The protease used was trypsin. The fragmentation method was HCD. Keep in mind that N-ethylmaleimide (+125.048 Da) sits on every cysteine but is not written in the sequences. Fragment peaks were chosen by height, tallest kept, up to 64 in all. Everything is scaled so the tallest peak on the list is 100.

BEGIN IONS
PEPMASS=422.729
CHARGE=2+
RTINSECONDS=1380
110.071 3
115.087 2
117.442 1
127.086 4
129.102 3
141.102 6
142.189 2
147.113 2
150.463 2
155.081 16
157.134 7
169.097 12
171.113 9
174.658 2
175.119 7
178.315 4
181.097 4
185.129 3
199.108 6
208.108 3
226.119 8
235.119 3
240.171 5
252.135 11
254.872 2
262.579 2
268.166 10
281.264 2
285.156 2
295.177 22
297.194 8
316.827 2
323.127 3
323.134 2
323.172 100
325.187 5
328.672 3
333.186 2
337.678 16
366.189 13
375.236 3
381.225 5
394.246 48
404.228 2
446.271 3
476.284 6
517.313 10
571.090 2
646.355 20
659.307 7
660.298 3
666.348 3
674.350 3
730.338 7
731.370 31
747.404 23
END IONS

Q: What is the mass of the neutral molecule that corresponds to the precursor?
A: M = (m/z − 1.00728) × 2 = 843.443 Da.

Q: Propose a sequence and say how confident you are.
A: PTEALASR
ID confidence: 0.99

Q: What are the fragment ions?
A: [(747.404, "y7"), (646.355, "y6"), (517.313, "y5"), (171.113, "a2"), (175.119, "y1"), (199.108, "b2"), (181.097, "b2-H2O"), (446.271, "y4"), (333.186, "y3")]

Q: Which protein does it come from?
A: RHTO0S12e03158g1_1 (RHTO0S_12e03158g, A0A061B8T5, Rhodotorula toruloides), residues 221 to 228 (not unique: other genes encoding it, 1).

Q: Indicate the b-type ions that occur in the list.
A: b2.

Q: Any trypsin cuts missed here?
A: No site was missed.